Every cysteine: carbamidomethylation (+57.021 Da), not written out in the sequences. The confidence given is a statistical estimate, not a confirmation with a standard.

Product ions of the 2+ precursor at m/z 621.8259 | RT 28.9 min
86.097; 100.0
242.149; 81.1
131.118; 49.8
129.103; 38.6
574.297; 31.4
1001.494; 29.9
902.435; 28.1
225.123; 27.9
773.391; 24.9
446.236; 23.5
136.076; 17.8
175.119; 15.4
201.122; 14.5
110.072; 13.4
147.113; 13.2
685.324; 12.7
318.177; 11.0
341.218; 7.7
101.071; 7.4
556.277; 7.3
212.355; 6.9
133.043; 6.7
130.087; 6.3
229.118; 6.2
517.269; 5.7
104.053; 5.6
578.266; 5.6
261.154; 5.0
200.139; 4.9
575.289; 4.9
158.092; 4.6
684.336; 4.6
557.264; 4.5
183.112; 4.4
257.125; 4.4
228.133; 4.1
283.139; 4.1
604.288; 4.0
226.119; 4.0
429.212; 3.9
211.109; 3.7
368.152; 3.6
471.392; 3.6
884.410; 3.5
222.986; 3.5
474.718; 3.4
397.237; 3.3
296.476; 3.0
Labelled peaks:
  86.097 immonium L/I
  101.071 immonium Q
  129.103 y1-H2O
  130.087 y1-NH3
  147.113 y1
  200.139 internal QV-CO
  201.122 internal VE-CO
  211.109 internal VE-H2O
  225.123 b2-NH3
  228.133 internal QV
  229.118 internal VE
  242.149 b2
  257.125 internal AQG
  261.154 y2
  318.177 y3
  341.218 b3
  429.212 y5-NH3
  446.236 y5
  517.269 y6
  556.277 y12-H2O²⁺
  557.264 y7-NH3
  574.297 y7
  685.324 y8-NH3
  773.391 y9
  884.410 y10-H2O
  902.435 y10
  1001.494 y11
ID: LQVEAQGAGAGNK
How sure: 0.99
Elemental formula: C51H87N17O19
Calculated monoisotopic mass: 1241.6364 Da
Neutral mass: 1241.637 Da
Stretches of unproven order: L1-Q2, A5-Q6, G9-A10

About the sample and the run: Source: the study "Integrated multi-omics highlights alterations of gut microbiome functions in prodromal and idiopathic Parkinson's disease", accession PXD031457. Proteins were proteolysed with trypsin. Mass spectrometer used: Q Exactive HF.